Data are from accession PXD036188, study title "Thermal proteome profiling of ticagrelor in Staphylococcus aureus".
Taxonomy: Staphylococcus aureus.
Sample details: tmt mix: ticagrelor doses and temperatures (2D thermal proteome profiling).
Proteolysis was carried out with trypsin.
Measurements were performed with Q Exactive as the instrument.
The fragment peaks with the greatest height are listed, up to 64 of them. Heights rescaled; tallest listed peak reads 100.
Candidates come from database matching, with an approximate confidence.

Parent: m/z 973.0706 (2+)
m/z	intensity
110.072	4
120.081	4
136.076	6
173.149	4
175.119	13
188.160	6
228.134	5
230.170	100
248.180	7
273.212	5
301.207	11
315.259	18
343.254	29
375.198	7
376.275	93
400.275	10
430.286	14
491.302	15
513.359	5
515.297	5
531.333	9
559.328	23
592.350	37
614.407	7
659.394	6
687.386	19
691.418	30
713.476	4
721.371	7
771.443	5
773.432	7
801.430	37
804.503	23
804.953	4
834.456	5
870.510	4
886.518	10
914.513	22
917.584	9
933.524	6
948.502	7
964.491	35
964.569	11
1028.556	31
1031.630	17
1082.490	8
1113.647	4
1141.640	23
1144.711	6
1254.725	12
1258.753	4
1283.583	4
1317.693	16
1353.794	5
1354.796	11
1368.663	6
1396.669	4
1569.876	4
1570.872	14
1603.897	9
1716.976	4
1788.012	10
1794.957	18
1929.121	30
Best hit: (tmt)-LSEQNINIIVTDK(tmt) [99%]
Mods: a TMT 6/10/11-plex tag on the N-terminus and a TMT 6/10/11-plex tag on K13 | Share of listed intensity explained: 66% | Bonds covered: 12 of 12 | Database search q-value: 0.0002 | From protein: ATP-dependent Clp protease ATP-binding subunit ClpC (clpC, Q99W78) | Position in protein: 734-746 | Organism: Staphylococcus aureus | Precursor neutral mass: 1944.127 Da
Peak assignments:
376.275	y1
491.302	y2
592.350	y3
691.418	y4
804.503	y5
917.584	y6
1031.630	y7
1144.711	y8
1258.753	y9
343.254	b1
430.286	b2
559.328	b3
687.386	b4
801.430	b5
914.513	b6
1028.556	b7
1141.640	b8
1254.725	b9
1353.794	b10
1569.876	b12
315.259	a1
531.333	a3
659.394	a4
773.432	a5
886.518	a6
1113.647	a8
228.134	int NI
230.170	intact tag